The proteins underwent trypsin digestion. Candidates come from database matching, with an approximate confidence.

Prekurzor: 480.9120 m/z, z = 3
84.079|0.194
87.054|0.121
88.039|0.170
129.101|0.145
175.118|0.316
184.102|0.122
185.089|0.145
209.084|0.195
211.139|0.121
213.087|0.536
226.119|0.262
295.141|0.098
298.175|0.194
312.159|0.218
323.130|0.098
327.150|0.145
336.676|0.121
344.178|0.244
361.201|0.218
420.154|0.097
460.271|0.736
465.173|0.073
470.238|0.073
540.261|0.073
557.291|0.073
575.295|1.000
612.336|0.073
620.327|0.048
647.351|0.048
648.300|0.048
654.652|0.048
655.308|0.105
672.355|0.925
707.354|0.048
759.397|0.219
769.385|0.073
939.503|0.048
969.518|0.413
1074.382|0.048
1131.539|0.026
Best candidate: NDNKPLSPDVWR
Est. probability: 99%
Mods: none
Monoisotopic mass: 1439.7157 Da
Precursor error: -1.1 ppm
Intensity explained: 76%
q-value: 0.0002
Neutral mass: 1439.714 Da
Peak identities: 175.118 y1+, 361.201 y2+, 460.271 y3+, 575.295 y4+, 672.355 y5+, 336.676 y5++, 759.397 y6+, 969.518 y8+, 769.385 b7+, 344.178 y2-NH3+, 557.291 y4-H2O+, 655.308 y5-NH3+, 87.054 a1+, 185.089 int SP, 213.087 int PD, 298.175 int PLS, 312.159 int PDV, 84.079 immonium K-NH3, 88.039 immonium D